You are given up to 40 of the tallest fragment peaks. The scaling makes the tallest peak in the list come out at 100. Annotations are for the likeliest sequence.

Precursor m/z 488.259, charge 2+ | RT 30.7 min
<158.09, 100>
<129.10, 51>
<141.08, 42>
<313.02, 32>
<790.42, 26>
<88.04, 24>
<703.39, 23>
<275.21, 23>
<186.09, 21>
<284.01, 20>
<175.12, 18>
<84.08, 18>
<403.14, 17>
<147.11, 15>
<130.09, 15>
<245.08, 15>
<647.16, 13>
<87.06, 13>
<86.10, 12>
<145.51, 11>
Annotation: y1 (147.11); y2 (275.21); y6 (703.39); y7 (790.42); b2 (186.09); y1-H2O (129.10); y1-NH3 (130.09); a1 (87.06); a2 (158.09); Imm-K-NH3 (84.08); Imm-L/I (86.10); Imm-D (88.04)
Rank 1: NASADEIKK
Conf.: confident
Monoisotopic mass: 974.5033 Da; Intensity explained: 67%; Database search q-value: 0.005; Protein's organism: Streptococcus pneumoniae; Neutral mass: 974.503 Da

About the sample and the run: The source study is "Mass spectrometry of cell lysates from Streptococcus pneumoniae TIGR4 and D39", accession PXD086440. The study's record names Streptococcus pneumoniae TIGR4 and Streptococcus pneumoniae D39. Enzyme used for proteolysis: trypsin. Measurements were performed with Q Exactive HF as the instrument.